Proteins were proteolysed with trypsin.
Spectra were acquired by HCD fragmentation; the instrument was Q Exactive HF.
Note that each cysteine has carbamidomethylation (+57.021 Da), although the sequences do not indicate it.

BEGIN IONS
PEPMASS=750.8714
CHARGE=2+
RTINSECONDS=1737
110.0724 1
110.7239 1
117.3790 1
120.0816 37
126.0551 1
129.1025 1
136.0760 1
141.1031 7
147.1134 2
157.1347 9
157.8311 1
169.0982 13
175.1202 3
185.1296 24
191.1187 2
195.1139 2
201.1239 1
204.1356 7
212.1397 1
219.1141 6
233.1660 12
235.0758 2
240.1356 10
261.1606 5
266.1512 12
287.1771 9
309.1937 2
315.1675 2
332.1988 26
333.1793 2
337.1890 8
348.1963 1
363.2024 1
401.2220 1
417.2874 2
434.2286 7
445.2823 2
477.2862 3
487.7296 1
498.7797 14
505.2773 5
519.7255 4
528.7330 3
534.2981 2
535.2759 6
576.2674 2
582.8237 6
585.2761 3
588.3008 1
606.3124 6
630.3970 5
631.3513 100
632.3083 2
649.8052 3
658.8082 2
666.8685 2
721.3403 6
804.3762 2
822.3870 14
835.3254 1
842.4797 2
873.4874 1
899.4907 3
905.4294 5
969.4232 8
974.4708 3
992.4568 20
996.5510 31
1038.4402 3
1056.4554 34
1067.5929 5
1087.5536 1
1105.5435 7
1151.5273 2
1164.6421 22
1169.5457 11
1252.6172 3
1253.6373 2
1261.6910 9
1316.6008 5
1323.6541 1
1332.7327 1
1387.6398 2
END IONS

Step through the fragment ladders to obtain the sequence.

The precursor ion at m/z 750.8714 carries charge 2+, so its neutral mass is 1499.728 Da.

For the y series, read from the C-terminus and start from water plus a proton (19.018):
y1 147.1134: +128.0956 = K
y2 204.1356: +57.0222 = G
y3 333.1793: +129.0437 = E
y4 434.2286: +101.0493 = T
y5 535.2759: +101.0473 = T
y6 606.3124: +71.0365 = A
y7 721.3403: +115.0279 = D
y8 822.3870: +101.0467 = T
y9 969.4232: +147.0362 = M(+15.99)
y10 1056.4554: +87.0322 = S
y11 1169.5457: +113.0903 = L/I
y12 1316.6008: +147.0551 = F
y13 1387.6398: +71.0390 = A
The gap from the last y ion to the whole peptide (MH+) is 113.10, which corresponds to L/I

b ions read from the N-terminal end; the starting point is a proton (1.007):
b2 185.1296: +184.1223 = maybe A + L/I; order not shown
b3 332.1988: +147.0692 = F
b4 445.2823: +113.0835 = L/I

The match is IAFLSM(ox)TDATTEGK (calculated mass 1499.718 Da). The mass differences alone cannot distinguish L from I.

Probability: 99%
Fragment ions: 147.1134: y1, 204.1356: y2, 333.1793: y3, 434.2286: y4, 535.2759: y5, 606.3124: y6, 721.3403: y7, 822.3870: y8, 969.4232: y9, 1056.4554: y10, 528.7330: y10^2, 1169.5457: y11, 585.2761: y11^2, 1316.6008: y12, 658.8082: y12^2, 1387.6398: y13, 185.1296: b2, 332.1988: b3, 445.2823: b4, 129.1025: y1-H2O, 315.1675: y3-H2O, 588.3008: y6-H2O, 804.3762: y8-H2O, 905.4294: y9-CH4SO, 992.4568: y10-CH4SO, 1038.4402: y10-H2O, 519.7255: y10-H2O^2, 1105.5435: y11-CH4SO, 1151.5273: y11-H2O, 576.2674: y11-H2O^2, 1252.6172: y12-CH4SO, 649.8052: y12-H2O^2, 1323.6541: y13-CH4SO, 157.1347: a2, 417.2874: a4, 348.1963: int FLS, 120.0816: immonium F